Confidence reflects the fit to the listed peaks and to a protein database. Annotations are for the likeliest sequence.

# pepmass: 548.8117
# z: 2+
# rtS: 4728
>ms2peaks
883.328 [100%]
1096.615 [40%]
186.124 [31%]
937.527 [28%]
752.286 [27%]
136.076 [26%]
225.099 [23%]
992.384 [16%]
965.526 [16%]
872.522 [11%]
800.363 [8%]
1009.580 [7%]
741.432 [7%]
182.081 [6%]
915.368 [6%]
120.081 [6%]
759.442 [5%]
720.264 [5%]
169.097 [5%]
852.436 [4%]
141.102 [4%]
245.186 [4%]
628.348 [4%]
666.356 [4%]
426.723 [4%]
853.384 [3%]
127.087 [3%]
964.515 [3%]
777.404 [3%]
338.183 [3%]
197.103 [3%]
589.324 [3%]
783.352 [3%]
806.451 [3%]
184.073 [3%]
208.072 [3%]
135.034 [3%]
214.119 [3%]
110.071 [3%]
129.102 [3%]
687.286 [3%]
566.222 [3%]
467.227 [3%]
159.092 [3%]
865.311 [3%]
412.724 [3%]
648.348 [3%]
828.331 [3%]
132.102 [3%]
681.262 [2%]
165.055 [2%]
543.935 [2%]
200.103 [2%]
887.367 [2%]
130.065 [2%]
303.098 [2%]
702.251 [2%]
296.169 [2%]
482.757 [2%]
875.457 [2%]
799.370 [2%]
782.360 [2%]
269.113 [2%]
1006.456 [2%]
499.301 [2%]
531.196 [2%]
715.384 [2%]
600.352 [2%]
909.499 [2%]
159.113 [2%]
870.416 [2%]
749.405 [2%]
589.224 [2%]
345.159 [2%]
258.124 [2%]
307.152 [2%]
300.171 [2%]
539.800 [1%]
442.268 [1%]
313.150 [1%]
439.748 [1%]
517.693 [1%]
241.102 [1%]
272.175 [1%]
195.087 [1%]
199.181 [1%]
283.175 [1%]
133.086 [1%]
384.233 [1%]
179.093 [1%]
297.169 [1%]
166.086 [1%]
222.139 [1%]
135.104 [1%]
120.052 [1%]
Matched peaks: 132.102 -> y1 +I | 245.186 -> y2 +L | 759.442 -> y6 | 872.522 -> y7 +L | 1009.580 -> y8 +H | 225.099 -> b2 +SH | 338.183 -> b3 +L | 467.227 -> b4 +E | 666.356 -> b6 +KA | 852.436 -> b7 +W | 426.723 -> b7^2+ | 965.526 -> b8 +L | 741.432 -> y6-18 | 648.348 -> b6-18 | 197.103 -> a2 | 937.527 -> a8 | 1096.615 -> precursor | 110.071 -> immonium H | 159.092 -> immonium W
Rank 1: SHLEKAWLI [high, 99%]
Modified residues: none; Precursor mass error: +1.1 ppm; Source protein: MAU2 chromatid cohesion factor homolog (MAU2, Q9Y6X3); Protein's organism: Homo sapiens; Measured neutral mass: 1095.609 Da; Residues the ladder does not order: K5-A6

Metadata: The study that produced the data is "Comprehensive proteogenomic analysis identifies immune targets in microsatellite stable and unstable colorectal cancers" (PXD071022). The material is from Homo sapiens. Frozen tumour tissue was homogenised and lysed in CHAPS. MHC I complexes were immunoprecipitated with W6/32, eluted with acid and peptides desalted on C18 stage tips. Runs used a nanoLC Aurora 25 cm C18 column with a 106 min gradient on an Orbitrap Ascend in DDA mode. No protease step here; the peptides were measured undigested. Instrument | Orbitrap Ascend.